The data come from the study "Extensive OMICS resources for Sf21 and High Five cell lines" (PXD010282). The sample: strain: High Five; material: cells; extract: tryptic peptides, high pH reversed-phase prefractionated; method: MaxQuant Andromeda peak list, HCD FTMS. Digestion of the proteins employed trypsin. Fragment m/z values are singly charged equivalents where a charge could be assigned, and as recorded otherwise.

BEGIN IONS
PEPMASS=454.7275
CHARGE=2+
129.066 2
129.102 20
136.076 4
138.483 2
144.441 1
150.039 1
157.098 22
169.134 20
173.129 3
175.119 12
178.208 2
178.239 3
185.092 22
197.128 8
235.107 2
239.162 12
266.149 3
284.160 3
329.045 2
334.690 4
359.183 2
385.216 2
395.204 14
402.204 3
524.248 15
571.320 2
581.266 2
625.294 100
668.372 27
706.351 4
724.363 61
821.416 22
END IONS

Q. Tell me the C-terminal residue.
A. It is arginine (R).

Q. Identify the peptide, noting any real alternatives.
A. SPVTEGYR [almost certain]

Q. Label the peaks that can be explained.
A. 175.119 = y1, 395.204 = y3, 524.248 = y4, 625.294 = y5, 724.363 = y6, 821.416 = y7, 185.092 = b2, 284.160 = b3, 706.351 = y6-H2O, 402.204 = y7-H2O 2+, 266.149 = b3-H2O, 157.098 = a2, 169.134 = int. PV-CO, 197.128 = int. PV, 136.076 = imm(Y)